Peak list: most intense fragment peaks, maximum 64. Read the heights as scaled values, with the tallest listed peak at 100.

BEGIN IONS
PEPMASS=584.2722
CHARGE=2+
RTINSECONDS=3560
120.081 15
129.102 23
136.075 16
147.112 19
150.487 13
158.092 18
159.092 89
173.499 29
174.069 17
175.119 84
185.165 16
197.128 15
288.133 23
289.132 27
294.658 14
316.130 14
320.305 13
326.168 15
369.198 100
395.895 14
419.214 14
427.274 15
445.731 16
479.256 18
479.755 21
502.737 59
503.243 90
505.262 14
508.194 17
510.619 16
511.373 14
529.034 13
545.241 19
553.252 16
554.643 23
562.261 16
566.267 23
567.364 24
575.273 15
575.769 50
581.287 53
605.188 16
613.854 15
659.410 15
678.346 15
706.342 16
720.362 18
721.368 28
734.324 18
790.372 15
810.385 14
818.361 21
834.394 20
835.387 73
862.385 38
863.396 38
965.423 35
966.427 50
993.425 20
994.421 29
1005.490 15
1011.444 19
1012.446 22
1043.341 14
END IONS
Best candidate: (fo)-TWDRFQMR, tentative, 45% / T(fo)WDRFQMR, doubtful, 30%
Ions assigned (first sequence): 120.081: immonium F; 158.092: y_1-NH3; 159.092: immonium W; 175.119: y_1; 288.133: a_2; 289.132: y_2-NH3; 316.130: b_2; 369.198: y_5++; 575.273: precursor-H2O++; 581.287: y_4; 720.362: y_5-NH3; 734.324: b_5; 834.394: a_6; 835.387: y_6-NH3; 862.385: b_6; 993.425: b_7

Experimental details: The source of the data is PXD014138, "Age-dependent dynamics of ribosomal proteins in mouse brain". The sample material stems from Mus musculus. Sample conditions: strain: CD-1 IGS. The proteins had been digested by trypsin. The mass spectrometer was Orbitrap Fusion.